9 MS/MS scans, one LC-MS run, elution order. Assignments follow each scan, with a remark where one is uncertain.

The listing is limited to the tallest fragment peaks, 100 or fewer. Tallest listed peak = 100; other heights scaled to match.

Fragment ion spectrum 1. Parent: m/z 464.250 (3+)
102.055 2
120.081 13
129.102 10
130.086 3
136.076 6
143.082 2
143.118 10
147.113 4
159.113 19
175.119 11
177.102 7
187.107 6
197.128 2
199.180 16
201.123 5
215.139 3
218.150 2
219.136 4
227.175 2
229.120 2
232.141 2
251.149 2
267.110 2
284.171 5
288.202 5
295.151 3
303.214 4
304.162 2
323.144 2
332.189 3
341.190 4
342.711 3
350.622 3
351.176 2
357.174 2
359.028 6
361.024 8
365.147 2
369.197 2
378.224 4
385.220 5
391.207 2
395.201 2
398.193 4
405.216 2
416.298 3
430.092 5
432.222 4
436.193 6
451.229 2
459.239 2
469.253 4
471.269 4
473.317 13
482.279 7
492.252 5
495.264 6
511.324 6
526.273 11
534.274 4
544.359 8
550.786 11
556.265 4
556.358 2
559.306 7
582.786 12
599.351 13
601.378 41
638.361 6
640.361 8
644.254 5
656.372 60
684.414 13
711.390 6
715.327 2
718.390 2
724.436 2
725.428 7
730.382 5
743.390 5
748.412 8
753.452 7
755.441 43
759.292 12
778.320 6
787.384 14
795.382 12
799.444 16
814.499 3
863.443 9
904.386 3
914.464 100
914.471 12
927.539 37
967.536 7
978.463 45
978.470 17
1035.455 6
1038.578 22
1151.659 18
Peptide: IISVDDM[Oxidation]GAGIKR
Probability: 0.99
Fragment annotation: 175.119 [y1] | 199.180 [a2] | 227.175 [b2] | 303.214 [y2] | 416.298 [y3] | 432.222 [y8++] | 473.317 [y4] | 544.359 [y5] | 550.786 [y11-CH4SO++] | 582.786 [y11++] | 601.378 [y6] | 684.414 [y7-CH4SO] | 748.412 [y7] | 799.444 [y8-CH4SO] | 863.443 [y8] | 914.471 [y9-CH4SO] | 978.470 [y9]

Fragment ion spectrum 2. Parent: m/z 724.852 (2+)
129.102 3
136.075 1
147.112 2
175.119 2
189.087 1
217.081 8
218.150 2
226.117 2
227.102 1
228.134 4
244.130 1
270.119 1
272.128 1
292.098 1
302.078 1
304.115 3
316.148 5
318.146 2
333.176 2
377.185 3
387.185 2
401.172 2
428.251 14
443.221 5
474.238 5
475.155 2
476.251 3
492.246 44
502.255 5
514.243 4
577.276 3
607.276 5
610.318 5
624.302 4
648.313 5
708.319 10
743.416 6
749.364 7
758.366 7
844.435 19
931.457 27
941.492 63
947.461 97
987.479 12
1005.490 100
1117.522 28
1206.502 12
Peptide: TDVQPSLTDPM[Oxidation]TK
Probability: 0.99
Fragment annotation: 129.102 [y1-H2O] | 147.112 [y1] | 189.087 [a2] | 217.081 [b2] | 316.148 [b3] | 377.185 [y3-H2O] | 428.251 [y4-CH4SO] | 474.238 [y4-H2O] | 492.246 [y4] | 607.276 [y5] | 708.319 [y6] | 844.435 [y8-CH4SO] | 941.492 [y9-CH4SO] | 987.479 [y9-H2O] | 1005.490 [y9]

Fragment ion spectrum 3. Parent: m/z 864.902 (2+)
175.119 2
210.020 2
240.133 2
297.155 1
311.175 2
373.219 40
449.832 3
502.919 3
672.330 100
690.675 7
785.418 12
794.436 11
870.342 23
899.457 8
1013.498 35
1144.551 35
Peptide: LGGGGGADMNNLPSDPTR
Probability: 0.90
Fragment annotation: 175.119 [y1] | 373.219 [y3] | 672.330 [y6] | 785.418 [y7] | 899.457 [y8] | 1013.498 [y9]

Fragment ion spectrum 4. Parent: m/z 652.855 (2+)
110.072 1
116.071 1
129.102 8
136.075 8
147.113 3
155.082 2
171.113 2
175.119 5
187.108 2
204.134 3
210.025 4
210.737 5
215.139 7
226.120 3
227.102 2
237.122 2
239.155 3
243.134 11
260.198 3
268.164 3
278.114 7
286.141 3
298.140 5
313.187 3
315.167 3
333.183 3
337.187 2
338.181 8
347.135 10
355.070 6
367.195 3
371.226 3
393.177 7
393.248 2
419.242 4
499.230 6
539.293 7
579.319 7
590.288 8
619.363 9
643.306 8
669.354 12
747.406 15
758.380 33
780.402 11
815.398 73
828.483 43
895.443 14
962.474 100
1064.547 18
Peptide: KLNAMPAVFEGK
Probability: 0.90
Fragment annotation: 129.102 [y1-H2O] | 147.113 [y1] | 187.108 [y2-NH3] | 204.134 [y2] | 315.167 [y3-H2O] | 333.183 [y3] | 579.319 [y5] | 747.406 [y7]

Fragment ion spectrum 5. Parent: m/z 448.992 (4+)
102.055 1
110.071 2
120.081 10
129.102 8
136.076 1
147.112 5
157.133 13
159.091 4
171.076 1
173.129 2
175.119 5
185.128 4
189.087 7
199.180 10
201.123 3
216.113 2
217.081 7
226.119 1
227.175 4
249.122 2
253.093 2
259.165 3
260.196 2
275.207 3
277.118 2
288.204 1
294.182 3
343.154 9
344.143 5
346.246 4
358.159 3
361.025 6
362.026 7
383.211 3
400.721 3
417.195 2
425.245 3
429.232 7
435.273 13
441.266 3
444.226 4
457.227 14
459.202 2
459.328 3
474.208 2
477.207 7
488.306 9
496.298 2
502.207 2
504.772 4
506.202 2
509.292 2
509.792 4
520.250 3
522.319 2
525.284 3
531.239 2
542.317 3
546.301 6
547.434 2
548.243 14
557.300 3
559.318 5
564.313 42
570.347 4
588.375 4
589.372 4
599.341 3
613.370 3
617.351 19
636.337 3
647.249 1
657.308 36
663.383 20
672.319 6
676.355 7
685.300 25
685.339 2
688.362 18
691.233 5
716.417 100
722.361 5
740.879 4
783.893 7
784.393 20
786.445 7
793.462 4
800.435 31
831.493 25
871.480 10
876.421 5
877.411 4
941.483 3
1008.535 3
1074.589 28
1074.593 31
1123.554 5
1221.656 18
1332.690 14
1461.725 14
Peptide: ILSEEFGWDKEIAKK
Probability: 0.99
Fragment annotation: 102.055 [imm. E] | 120.081 [imm. F] | 129.102 [y1-H2O] | 147.112 [y1] | 159.091 [imm. W] | 199.180 [a2] | 227.175 [b2] | 275.207 [y2] | 346.246 [y3] | 459.328 [y4] | 509.292 [y8++] | 588.375 [y5] | 783.893 [y13++] | 831.493 [y7] | 1074.593 [y9] | 1221.656 [y10] | 1332.690 [y11-H2O] | 1461.725 [y12-H2O]

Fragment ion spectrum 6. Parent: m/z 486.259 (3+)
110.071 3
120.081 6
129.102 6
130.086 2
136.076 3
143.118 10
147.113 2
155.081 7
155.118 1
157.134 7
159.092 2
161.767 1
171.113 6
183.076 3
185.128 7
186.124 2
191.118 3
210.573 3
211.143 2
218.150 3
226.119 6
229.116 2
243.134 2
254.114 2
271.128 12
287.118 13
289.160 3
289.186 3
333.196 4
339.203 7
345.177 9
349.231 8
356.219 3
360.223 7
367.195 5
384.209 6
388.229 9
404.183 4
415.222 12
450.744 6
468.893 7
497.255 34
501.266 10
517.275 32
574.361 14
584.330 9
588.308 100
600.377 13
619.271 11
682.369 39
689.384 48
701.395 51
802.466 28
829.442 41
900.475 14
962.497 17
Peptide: EAALATAFGKPIHM
Probability: 0.90
Fragment annotation: 110.071 [imm. H] | 120.081 [imm. F] | 183.076 [b2-H2O] | 254.114 [b3-H2O] | 287.118 [y2] | 367.195 [b4-H2O] | 415.222 [y7++] | 450.744 [y8++] | 497.255 [y4] | 501.266 [y9++] | 682.369 [y6] | 829.442 [y7] | 900.475 [y8]

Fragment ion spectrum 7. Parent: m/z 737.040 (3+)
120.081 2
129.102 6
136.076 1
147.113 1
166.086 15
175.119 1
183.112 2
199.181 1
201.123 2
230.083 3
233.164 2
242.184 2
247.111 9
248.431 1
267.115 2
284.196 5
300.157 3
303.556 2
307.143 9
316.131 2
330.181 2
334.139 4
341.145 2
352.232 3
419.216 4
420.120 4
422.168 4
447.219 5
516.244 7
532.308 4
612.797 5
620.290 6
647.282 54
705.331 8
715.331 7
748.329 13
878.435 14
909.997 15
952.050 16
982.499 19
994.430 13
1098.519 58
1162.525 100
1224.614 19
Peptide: VM[Oxidation]FEGILLKPAM[Oxidation]VTPGADC[Carbamidomethyl]K
Probability: 0.90
Fragment annotation: 120.081 [imm. F] | 129.102 [y1-H2O] | 147.113 [y1] | 183.112 [b2-CH4SO] | 201.123 [int(VT)] | 242.184 [int(LK)] | 247.111 [b2] | 284.196 [int(GIL)] | 300.157 [int(EGI)] | 307.143 [y2] | 316.131 [int(PAM[Oxidation])] | 330.181 [b3-CH4SO] | 334.139 [int(FEG)] | 341.145 [int(PGAD)] | 422.168 [y3] | 516.244 [b5-CH4SO] | 647.282 [y6] | 748.329 [y7] | 994.430 [y9] | 1098.519 [y11-CH4SO] | 1162.525 [y11]

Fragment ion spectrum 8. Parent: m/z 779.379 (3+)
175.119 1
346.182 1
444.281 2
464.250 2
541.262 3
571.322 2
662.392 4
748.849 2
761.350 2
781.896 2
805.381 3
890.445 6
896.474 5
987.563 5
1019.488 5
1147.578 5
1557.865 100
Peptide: [Gln->pyro-Glu]-QSVKDVATETM[Oxidation]KEAC[Carbamidomethyl]TLVGNR
Probability: 0.90
Fragment annotation: 175.119 [y1] | 346.182 [y3] | 541.262 [b5] | 890.445 [y8] | 1019.488 [y9] | 1147.578 [y10]

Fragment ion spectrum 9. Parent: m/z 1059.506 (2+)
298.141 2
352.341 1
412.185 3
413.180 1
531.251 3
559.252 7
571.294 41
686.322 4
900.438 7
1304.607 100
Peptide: VGVPAENFPFC[Carbamidomethyl]TIDPNNAR
Probability: 0.60
Fragment annotation: 298.141 [int(PAE)] | 412.185 [int(PAEN)] | 559.252 [int(PAENF)] | 571.294 [y5] | 686.322 [y6] | 900.438 [y8] | 1304.607 [y11]

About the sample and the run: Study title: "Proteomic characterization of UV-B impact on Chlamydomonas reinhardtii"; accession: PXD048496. The sample was obtained from Chlamydomonas reinhardtii. Experimental condition: material: cells, membrane-enriched pellet; treatment: UV-B; time: 16 h; medium: High Salt Medium. Proteins were cut into peptides with trypsin. These spectra were measured on Q Exactive HF.